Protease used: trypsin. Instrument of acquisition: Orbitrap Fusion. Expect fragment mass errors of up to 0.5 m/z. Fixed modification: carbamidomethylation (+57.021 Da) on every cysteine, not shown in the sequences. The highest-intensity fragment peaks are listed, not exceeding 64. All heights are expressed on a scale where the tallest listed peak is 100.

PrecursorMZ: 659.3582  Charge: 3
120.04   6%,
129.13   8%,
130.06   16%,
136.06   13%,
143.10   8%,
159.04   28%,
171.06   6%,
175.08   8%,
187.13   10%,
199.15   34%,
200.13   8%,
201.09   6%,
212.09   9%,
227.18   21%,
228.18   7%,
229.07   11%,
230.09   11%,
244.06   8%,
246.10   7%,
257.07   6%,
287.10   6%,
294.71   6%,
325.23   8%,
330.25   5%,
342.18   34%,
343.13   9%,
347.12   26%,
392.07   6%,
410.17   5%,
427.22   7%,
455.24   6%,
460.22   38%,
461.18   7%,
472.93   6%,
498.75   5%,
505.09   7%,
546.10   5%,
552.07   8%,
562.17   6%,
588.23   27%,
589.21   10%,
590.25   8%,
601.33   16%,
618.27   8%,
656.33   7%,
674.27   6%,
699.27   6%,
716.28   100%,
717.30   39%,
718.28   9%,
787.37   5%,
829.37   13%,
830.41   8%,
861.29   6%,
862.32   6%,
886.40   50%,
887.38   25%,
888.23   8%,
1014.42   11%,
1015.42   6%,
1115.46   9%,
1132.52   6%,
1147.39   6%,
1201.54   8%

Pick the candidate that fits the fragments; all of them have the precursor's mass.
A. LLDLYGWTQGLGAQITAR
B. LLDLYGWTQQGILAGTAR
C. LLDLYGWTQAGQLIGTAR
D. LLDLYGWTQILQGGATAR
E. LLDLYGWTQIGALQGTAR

It is A, LLDLYGWTQGLGAQITAR.

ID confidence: confident, 99%
Annotated peaks: 136.06 [immonium Y], 159.04 [immonium W], 175.08 [y1], 199.15 [a2], 227.18 [b2], 229.07 [y2-NH3], 246.10 [y2], 294.71 [y5 2+], 342.18 [b3], 347.12 [y3], 427.22 [a4], 455.24 [b4], 460.22 [y4], 461.18 [y4 isotope], 498.75 [y10-H2O 2+], 588.23 [y5], 589.21 [y5 isotope], 618.27 [b5], 699.27 [y7-NH3], 716.28 [y7], 717.30 [y7 isotope], 829.37 [y8], 830.41 [y8 isotope], 861.29 [b7], 886.40 [y9], 887.38 [y9 isotope], 1014.42 [y10], 1015.42 [y10 isotope], 1115.46 [y11], 1147.39 [b10]